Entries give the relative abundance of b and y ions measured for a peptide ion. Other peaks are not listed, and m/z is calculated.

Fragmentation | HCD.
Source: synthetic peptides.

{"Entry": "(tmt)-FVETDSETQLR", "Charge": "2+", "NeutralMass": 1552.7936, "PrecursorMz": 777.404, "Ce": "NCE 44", "msms": [
  {"mz": 175.119, "int": 999, "ann": "y(1)"},
  {"mz": 288.203, "int": 160, "ann": "y(2)"},
  {"mz": 377.239, "int": 829, "ann": "b(1)"},
  {"mz": 416.262, "int": 90, "ann": "y(3)"},
  {"mz": 476.307, "int": 300, "ann": "b(2)"},
  {"mz": 517.309, "int": 270, "ann": "y(4)"},
  {"mz": 605.350, "int": 250, "ann": "b(3)"},
  {"mz": 646.352, "int": 30, "ann": "y(5)"},
  {"mz": 706.397, "int": 70, "ann": "b(4)"},
  {"mz": 733.384, "int": 410, "ann": "y(6)"},
  {"mz": 821.424, "int": 300, "ann": "b(5)"},
  {"mz": 848.411, "int": 30, "ann": "y(7)"},
  {"mz": 908.456, "int": 100, "ann": "b(6)"},
  {"mz": 949.458, "int": 70, "ann": "y(8)"},
  {"mz": 1037.499, "int": 80, "ann": "b(7)"},
  {"mz": 1078.501, "int": 40, "ann": "y(9)"},
  {"mz": 1138.547, "int": 20, "ann": "b(8)"},
  {"mz": 1177.570, "int": 40, "ann": "y(10)"}
]}

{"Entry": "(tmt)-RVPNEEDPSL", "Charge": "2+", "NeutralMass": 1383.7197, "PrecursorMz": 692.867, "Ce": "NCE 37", "msms": [
  {"mz": 219.134, "int": 50, "ann": "y(2)"},
  {"mz": 316.187, "int": 110, "ann": "y(3)"},
  {"mz": 386.271, "int": 60, "ann": "b(1)"},
  {"mz": 413.243, "int": 60, "ann": "b(5)^2"},
  {"mz": 431.214, "int": 10, "ann": "y(4)"},
  {"mz": 477.764, "int": 90, "ann": "b(6)^2"},
  {"mz": 485.340, "int": 20, "ann": "b(2)"},
  {"mz": 535.277, "int": 999, "ann": "b(7)^2"},
  {"mz": 583.804, "int": 50, "ann": "b(8)^2"},
  {"mz": 627.320, "int": 30, "ann": "b(9)^2"},
  {"mz": 696.435, "int": 10, "ann": "b(4)"},
  {"mz": 825.478, "int": 20, "ann": "b(5)"},
  {"mz": 954.521, "int": 20, "ann": "b(6)"},
  {"mz": 1069.548, "int": 90, "ann": "b(7)"}
]}

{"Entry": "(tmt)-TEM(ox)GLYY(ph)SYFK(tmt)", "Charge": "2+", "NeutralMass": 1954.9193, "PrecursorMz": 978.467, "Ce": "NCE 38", "msms": [
  {"mz": 331.218, "int": 519, "ann": "b(1)"},
  {"mz": 376.276, "int": 999, "ann": "y(1)"},
  {"mz": 460.260, "int": 769, "ann": "b(2)"},
  {"mz": 523.344, "int": 549, "ann": "y(2)"},
  {"mz": 607.296, "int": 80, "ann": "b(3)"},
  {"mz": 664.317, "int": 70, "ann": "b(4)"},
  {"mz": 686.407, "int": 360, "ann": "y(3)"},
  {"mz": 773.440, "int": 320, "ann": "y(4)"},
  {"mz": 777.401, "int": 90, "ann": "b(5)"},
  {"mz": 940.465, "int": 40, "ann": "b(6)"},
  {"mz": 1016.469, "int": 130, "ann": "y(5)"},
  {"mz": 1179.532, "int": 140, "ann": "y(6)"},
  {"mz": 1292.617, "int": 30, "ann": "y(7)"},
  {"mz": 1349.638, "int": 80, "ann": "y(8)"}
]}

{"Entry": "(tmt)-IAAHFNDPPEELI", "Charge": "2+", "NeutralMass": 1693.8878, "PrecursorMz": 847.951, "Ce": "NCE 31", "msms": [
  {"mz": 132.102, "int": 10, "ann": "y(1)"},
  {"mz": 245.186, "int": 30, "ann": "y(2)"},
  {"mz": 343.254, "int": 40, "ann": "b(1)"},
  {"mz": 414.291, "int": 50, "ann": "b(2)"},
  {"mz": 442.253, "int": 30, "ann": "b(6)^2"},
  {"mz": 485.328, "int": 120, "ann": "b(3)"},
  {"mz": 499.766, "int": 400, "ann": "b(7)^2"},
  {"mz": 548.293, "int": 290, "ann": "b(8)^2"},
  {"mz": 596.819, "int": 20, "ann": "b(9)^2"},
  {"mz": 600.324, "int": 80, "ann": "y(5)"},
  {"mz": 622.387, "int": 180, "ann": "b(4)"},
  {"mz": 661.341, "int": 290, "ann": "b(10)^2"},
  {"mz": 697.377, "int": 759, "ann": "y(6)"},
  {"mz": 725.862, "int": 759, "ann": "b(11)^2"},
  {"mz": 769.456, "int": 100, "ann": "b(5)"},
  {"mz": 782.404, "int": 230, "ann": "b(12)^2"},
  {"mz": 812.404, "int": 20, "ann": "y(7)"},
  {"mz": 883.499, "int": 150, "ann": "b(6)"},
  {"mz": 998.526, "int": 999, "ann": "b(7)"},
  {"mz": 1095.578, "int": 50, "ann": "b(8)"}
]}

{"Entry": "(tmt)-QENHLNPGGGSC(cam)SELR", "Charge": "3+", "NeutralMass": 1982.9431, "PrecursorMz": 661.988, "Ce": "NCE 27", "msms": [
  {"mz": 175.119, "int": 70, "ann": "y(1)"},
  {"mz": 288.203, "int": 120, "ann": "y(2)"},
  {"mz": 358.229, "int": 30, "ann": "b(1)"},
  {"mz": 369.690, "int": 869, "ann": "b(4)^2"},
  {"mz": 426.232, "int": 250, "ann": "b(5)^2"},
  {"mz": 483.254, "int": 659, "ann": "b(6)^2"},
  {"mz": 487.271, "int": 80, "ann": "b(2)"},
  {"mz": 504.278, "int": 40, "ann": "y(4)"},
  {"mz": 510.232, "int": 340, "ann": "y(10)^2"},
  {"mz": 531.780, "int": 30, "ann": "b(7)^2"},
  {"mz": 560.291, "int": 20, "ann": "b(8)^2"},
  {"mz": 567.254, "int": 20, "ann": "y(11)^2"},
  {"mz": 588.802, "int": 20, "ann": "b(9)^2"},
  {"mz": 601.314, "int": 460, "ann": "b(3)"},
  {"mz": 664.308, "int": 40, "ann": "y(5)"},
  {"mz": 738.373, "int": 390, "ann": "b(4)"},
  {"mz": 751.340, "int": 30, "ann": "y(6)"},
  {"mz": 808.362, "int": 50, "ann": "y(7)"},
  {"mz": 848.881, "int": 20, "ann": "b(14)^2"},
  {"mz": 851.457, "int": 90, "ann": "b(5)"},
  {"mz": 865.383, "int": 150, "ann": "y(8)"},
  {"mz": 922.405, "int": 240, "ann": "y(9)"},
  {"mz": 965.500, "int": 150, "ann": "b(6)"},
  {"mz": 1019.457, "int": 999, "ann": "y(10)"},
  {"mz": 1133.500, "int": 390, "ann": "y(11)"},
  {"mz": 1246.584, "int": 40, "ann": "y(12)"}
]}

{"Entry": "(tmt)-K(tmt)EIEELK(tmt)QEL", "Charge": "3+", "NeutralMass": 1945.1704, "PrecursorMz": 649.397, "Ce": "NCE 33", "msms": [
  {"mz": 132.102, "int": 89, "ann": "y(1)"},
  {"mz": 294.218, "int": 134, "ann": "b(1)^2"},
  {"mz": 358.739, "int": 999, "ann": "b(2)^2"},
  {"mz": 389.203, "int": 119, "ann": "y(3)"},
  {"mz": 415.281, "int": 596, "ann": "b(3)^2"},
  {"mz": 479.802, "int": 731, "ann": "b(4)^2"},
  {"mz": 544.324, "int": 835, "ann": "b(5)^2"},
  {"mz": 600.866, "int": 477, "ann": "b(6)^2"},
  {"mz": 716.471, "int": 45, "ann": "b(2)"},
  {"mz": 746.461, "int": 358, "ann": "y(4)"},
  {"mz": 779.495, "int": 268, "ann": "b(7)^2"},
  {"mz": 843.524, "int": 45, "ann": "b(8)^2"},
  {"mz": 859.545, "int": 447, "ann": "y(5)"},
  {"mz": 958.597, "int": 60, "ann": "b(4)"},
  {"mz": 988.588, "int": 179, "ann": "y(6)"},
  {"mz": 1087.640, "int": 60, "ann": "b(5)"},
  {"mz": 1117.630, "int": 134, "ann": "y(7)"},
  {"mz": 1200.724, "int": 45, "ann": "b(6)"},
  {"mz": 1230.714, "int": 104, "ann": "y(8)"}
]}

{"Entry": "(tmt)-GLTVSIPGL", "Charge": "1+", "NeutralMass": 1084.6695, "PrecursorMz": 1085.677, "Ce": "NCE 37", "msms": [
  {"mz": 286.176, "int": 80, "ann": "y(3)"},
  {"mz": 287.192, "int": 120, "ann": "b(1)"},
  {"mz": 400.276, "int": 250, "ann": "b(2)"},
  {"mz": 501.323, "int": 519, "ann": "b(3)"},
  {"mz": 600.392, "int": 500, "ann": "b(4)"},
  {"mz": 687.424, "int": 999, "ann": "b(5)"},
  {"mz": 800.508, "int": 90, "ann": "b(6)"}
]}